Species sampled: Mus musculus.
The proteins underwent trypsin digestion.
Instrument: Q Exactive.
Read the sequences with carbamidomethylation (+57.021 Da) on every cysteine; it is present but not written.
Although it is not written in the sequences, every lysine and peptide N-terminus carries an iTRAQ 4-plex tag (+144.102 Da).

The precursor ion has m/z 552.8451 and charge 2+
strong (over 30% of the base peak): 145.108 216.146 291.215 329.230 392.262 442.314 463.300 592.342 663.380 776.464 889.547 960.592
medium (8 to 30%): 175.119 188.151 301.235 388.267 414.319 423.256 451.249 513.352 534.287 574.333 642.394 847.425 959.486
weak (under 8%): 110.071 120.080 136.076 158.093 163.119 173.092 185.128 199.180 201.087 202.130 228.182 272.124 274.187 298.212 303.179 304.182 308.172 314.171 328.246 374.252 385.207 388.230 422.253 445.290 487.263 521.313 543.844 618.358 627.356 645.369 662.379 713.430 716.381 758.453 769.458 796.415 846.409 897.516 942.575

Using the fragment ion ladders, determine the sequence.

The precursor ion at m/z 552.8451 carries charge 2+, so its neutral mass is 1103.676 Da.

y series from the C-terminal end, starting value H2O + H+ (19.018):
y1 291.215: +272.197 = K(+144.10)
y2 392.262: +101.047 = T
y3 463.300: +71.038 = A
y4 592.342: +129.042 = E
y5 663.380: +71.038 = A
y6 776.464: +113.084 = L/I
y7 889.547: +113.083 = L/I
MH+ - last y ion: 215.14 = A with the terminal +144.10

b series (read from the N-terminus; start 1.007, a proton):
b1 216.146: +215.139 = A with the terminal +144.10
b2 329.230: +113.084 = L/I
b3 442.314: +113.084 = L/I
b4 513.352: +71.038 = A
b5 642.394: +129.042 = E
b6 713.430: +71.036 = A
Beyond the last b ion, up to the whole peptide (MH+, less water): 373.24 = possibly K(+144.10) + T

The peptide matched here is ALIAEATK; its mass is calculated as 1103.679 Da. The steps do not tell L from I, so the letters chosen there are not shown by the ladders.

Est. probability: 99%
Fragment annotation: {"y5": 663.380, "b2": 329.230, "y1": 291.215, "y3": 463.300, "b1": 216.146, "y2": 392.262, "b3": 442.314, "y6": 776.464, "cleaved tag": 145.108, "y4": 592.342, "y7": 889.547, "a1": 188.151, "a3": 414.319, "b4": 513.352, "a2": 301.235, "y4-H2O": 574.333, "b5": 642.394, "y5-H2O": 645.369, "internal AEA": 272.124, "internal LIA": 298.212, "y3-H2O": 445.290, "b6": 713.430, "internal IA": 185.128, "y2-H2O": 374.252, "internal AE": 201.087, "y6-H2O": 758.453, "y1-NH3": 274.187, "internal IAE": 314.171, "prec-H2O^2+": 543.844, "internal IAEA": 385.207, "internal AT": 173.092}